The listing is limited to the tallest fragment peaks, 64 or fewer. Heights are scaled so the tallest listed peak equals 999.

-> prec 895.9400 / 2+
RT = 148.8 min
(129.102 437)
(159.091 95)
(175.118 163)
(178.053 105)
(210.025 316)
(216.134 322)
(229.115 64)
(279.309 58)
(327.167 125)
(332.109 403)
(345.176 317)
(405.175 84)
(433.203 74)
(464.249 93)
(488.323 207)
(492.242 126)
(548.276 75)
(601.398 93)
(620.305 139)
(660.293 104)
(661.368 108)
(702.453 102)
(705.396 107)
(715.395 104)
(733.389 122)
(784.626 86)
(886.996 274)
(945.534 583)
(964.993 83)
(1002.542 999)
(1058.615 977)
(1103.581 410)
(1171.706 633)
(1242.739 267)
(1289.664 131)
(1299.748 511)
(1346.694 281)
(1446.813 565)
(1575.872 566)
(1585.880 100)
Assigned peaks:
y1 +R: 175.118
y6: 548.276
y7 +I: 661.368
y10 +PLM: 1002.542
y11 +T: 1103.581
y12 +W: 1289.664
y13 +G: 1346.694
b3 +TDD: 332.109
imm. W: 159.091
First choice: TDDLGWTPLMIASSAGR
Estimated probability: 99%
Alternatives: none
Mods: none | Precursor error: -0.8 ppm | Source protein: 26S proteasome non-ATPase regulatory subunit 10 (CELE_F40G9.17, C0Z1Y9) | Observed mass: 1789.865 Da | Order taken from the database: T1-D3, P8-M10, A12-G16

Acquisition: Biological source: Caenorhabditis elegans. Sample details: material: whole worms; extract: tryptic digest of worm lysate. enzyme=trypsin. Tandem mass spectra were obtained on Q Exactive.